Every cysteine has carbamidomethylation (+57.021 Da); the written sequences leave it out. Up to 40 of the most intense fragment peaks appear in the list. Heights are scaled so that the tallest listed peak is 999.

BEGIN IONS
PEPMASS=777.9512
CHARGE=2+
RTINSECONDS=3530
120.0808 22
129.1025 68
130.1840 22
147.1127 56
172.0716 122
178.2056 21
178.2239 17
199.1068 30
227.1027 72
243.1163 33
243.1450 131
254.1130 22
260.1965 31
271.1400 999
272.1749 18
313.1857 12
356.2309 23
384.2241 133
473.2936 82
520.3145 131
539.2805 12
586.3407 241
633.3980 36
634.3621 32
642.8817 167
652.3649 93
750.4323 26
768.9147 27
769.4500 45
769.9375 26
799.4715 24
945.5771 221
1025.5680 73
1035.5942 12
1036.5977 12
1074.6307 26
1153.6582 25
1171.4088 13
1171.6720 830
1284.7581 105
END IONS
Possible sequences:
- NGVIPEPSKLPYIK, 0.99
Modified residues: none; Elemental formula: C73H119N17O20; Calculated monoisotopic mass: 1553.8817 Da; Precursor mass error: +3.9 ppm; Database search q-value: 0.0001; Measured neutral mass: 1553.888 Da; Order not shown by the fragments: N1-G2, P5-E6, P7-K9, P11-Y12
Explained peaks:
ion	m/z
y1	147.1127
y2	260.1965
y4	520.3145
y5	633.3980
y8	945.5771
y8^2	473.2936
y10	1171.6720
y10^2	586.3407
y11	1284.7581
y11^2	642.8817
b2	172.0716
b3	271.1400
b4	384.2241
y1-H2O	129.1025
y10-H2O	1153.6582
b3-NH3	254.1130
a3	243.1450
a4	356.2309
internal PE-CO	199.1068
internal PE	227.1027
internal PSK	313.1857
internal PEPSK	539.2805
internal PEPSKL	652.3649

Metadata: Sample details: run type: standard; material: synthetic tryptic peptide pool. Acquisition: HCD on Orbitrap Fusion ETD. Material: synthetic peptides.